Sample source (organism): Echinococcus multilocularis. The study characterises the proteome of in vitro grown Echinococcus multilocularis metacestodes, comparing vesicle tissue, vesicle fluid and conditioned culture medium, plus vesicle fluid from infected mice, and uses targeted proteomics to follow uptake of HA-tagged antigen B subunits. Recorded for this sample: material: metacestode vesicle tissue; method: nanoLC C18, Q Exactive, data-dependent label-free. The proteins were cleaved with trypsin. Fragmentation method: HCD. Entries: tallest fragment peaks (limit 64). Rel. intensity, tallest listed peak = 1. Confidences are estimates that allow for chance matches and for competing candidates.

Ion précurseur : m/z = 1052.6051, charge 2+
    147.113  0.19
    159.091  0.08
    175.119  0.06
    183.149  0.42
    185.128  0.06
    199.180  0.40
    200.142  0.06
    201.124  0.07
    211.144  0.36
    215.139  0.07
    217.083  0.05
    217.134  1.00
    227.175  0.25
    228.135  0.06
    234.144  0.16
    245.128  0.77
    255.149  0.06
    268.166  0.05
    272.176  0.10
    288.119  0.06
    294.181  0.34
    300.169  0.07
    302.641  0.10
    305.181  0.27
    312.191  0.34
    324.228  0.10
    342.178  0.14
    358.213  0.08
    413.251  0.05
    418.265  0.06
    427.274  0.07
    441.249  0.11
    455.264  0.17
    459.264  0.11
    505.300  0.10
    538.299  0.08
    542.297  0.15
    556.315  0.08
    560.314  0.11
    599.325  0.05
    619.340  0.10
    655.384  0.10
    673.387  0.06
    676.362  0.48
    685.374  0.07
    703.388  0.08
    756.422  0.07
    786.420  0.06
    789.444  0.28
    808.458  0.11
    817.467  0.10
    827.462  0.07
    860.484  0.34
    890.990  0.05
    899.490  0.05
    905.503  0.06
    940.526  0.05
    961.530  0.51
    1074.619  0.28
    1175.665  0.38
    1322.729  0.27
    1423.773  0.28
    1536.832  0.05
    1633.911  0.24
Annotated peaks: 147.11 [y1 +K]; 234.14 [y2 +S]; 305.18 [y3 +A]; 418.27 [y4 +I]; 505.30 [y5 +S]; 619.34 [y6 +N]; 676.36 [y7 +G]; 789.44 [y8 +L]; 860.48 [y9 +A]; 961.53 [y10 +T]; 1074.62 [y11 +L]; 1175.67 [y12 +T]; 1322.73 [y13 +F]; 1423.77 [y14 +T]; 1633.91 [y16 +PL]; 817.47 [y16^2+]; 890.99 [y17^2+ +F]; 227.18 [b2 +LI]; 324.23 [b3 +P]; 703.39 [y14-H2O^2+]; 808.46 [y16-H2O^2+]; 199.18 [a2]; 183.15 [internal-IP-CO]; 185.13 [internal-AL]; 201.12 [internal-SI]; 211.14 [internal-IP]; 215.14 [internal-LT]; 217.13 [internal-PF-CO]; 245.13 [internal-PF]; 294.18 [internal-PLT-H2O]; 312.19 [internal-PLT]; 342.18 [internal-PFP]; 358.21 [internal-IPF]; 455.26 [internal-IPFP]; 556.32 [internal-PFPLT]; 673.39 [internal-PLTFTL]
Likeliest peptide: LIPFPLTFTLTALGNSIASK
Certainty: 0.99
PTMs: none
Explained intensity: 81%
Backbone bonds with an ion: 17 of 19
Taxon: Echinococcus multilocularis
Neutral mass: 2103.196 Da
Order taken from the database: P5-L6